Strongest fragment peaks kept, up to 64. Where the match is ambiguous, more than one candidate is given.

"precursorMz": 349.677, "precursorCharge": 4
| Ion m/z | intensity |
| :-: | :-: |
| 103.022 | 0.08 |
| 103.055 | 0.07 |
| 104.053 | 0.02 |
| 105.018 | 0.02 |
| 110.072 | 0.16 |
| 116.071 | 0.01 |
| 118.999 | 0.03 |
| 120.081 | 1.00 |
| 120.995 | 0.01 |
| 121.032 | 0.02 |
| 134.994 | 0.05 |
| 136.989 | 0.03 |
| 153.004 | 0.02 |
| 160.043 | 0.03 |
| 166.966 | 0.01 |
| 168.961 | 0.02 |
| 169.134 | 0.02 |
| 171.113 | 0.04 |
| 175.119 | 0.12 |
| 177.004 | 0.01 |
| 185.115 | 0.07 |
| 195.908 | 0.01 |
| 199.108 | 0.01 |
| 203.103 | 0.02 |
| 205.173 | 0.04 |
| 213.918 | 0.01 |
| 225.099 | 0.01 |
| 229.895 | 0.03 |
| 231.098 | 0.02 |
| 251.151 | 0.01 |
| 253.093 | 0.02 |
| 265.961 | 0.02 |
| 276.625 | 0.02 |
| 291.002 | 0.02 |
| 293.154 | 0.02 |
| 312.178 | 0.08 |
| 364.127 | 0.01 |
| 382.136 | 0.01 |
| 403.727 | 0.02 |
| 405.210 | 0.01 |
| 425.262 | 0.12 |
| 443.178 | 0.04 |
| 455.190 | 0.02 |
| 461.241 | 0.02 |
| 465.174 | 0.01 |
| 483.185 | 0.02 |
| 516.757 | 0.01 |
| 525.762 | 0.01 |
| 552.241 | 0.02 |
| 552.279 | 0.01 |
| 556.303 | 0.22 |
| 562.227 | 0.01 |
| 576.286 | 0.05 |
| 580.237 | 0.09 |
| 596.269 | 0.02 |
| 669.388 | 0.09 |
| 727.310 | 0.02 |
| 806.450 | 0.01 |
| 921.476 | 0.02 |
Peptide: FPTEDHLMIHR
Reliability: 0.99
Other contenders: none
Elemental formula: C62H94N18O17S | Matched intensity: 75% | From protein: Cyclic AMP-responsive element-binding protein 5 (CREB5, Q02930) | Protein positions: 27-37 | Species: Homo sapiens
Peaks accounted for: {"y1+": 175.119, "y2+": 312.178, "y3+": 425.262, "y4+": 556.303, "y5+": 669.388, "y6+": 806.450, "y6++": 403.727, "y7+": 921.476, "y7++": 461.241, "y8++": 525.762, "y9++": 576.286, "b6+": 727.310, "y8-H2O++": 516.757, "internal PT-CO": 171.113, "internal PT": 199.108, "internal TE-CO": 203.103, "internal DH-CO": 225.099, "internal TE": 231.098, "internal HL": 251.151, "internal DH": 253.093, "internal EDH-H2O": 364.127, "internal EDH": 382.136, "internal PTED": 443.178, "internal TEDH": 483.185, "internal PTEDH": 580.237, "imm. M": 104.053, "imm. H": 110.072, "imm. F": 120.081}

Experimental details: organism=Homo sapiens. Recorded for this sample: strain: U2OS; material: cells; method: Q Exactive HF. Protease for the digest: trypsin. Dissociation method: HCD.